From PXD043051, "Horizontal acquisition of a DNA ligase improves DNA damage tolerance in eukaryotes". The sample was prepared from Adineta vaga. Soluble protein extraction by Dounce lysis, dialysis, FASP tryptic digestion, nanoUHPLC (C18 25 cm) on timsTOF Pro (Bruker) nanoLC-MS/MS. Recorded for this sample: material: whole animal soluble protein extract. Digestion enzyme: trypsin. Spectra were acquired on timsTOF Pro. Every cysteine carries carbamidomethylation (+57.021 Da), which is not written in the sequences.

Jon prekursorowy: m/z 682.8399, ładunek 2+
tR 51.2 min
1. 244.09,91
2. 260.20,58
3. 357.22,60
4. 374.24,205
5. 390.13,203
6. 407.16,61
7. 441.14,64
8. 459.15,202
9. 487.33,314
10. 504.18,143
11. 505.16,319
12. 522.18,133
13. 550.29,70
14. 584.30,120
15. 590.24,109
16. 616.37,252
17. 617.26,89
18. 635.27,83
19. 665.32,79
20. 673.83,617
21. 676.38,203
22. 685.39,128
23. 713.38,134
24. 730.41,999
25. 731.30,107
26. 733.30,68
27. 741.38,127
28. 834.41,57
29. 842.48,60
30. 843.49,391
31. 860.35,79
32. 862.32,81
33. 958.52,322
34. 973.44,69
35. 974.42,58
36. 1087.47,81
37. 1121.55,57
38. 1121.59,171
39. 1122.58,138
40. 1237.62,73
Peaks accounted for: 260.20 (y_2), 374.24 (y_3), 487.33 (y_4), 616.37 (y_5), 730.41 (y_6), 843.49 (y_7), 958.52 (y_8), 1121.59 (y_9), 244.09 (b_2), 407.16 (b_3), 522.18 (b_4), 635.27 (b_5), 357.22 (y_3-NH3), 713.38 (y_6-NH3), 390.13 (b_3-NH3), 504.18 (b_4-H2O), 505.16 (b_4-NH3), 617.26 (b_5-H2O), 731.30 (b_6-H2O), 860.35 (b_7-H2O), 1087.47 (b_9-H2O), 673.83 (parent-H2O²⁺)
Putative peptide: QDYDINELNIK - secure, 99%
PTMs: none; Chemical formula: C59H93N15O22; Monoisotopic mass: 1363.6620 Da; Matched intensity: 74%; Cleavages seen: 8 of 10; Neutral mass: 1363.665 Da; Residues the ladder does not order: Q1-D2, I10-K11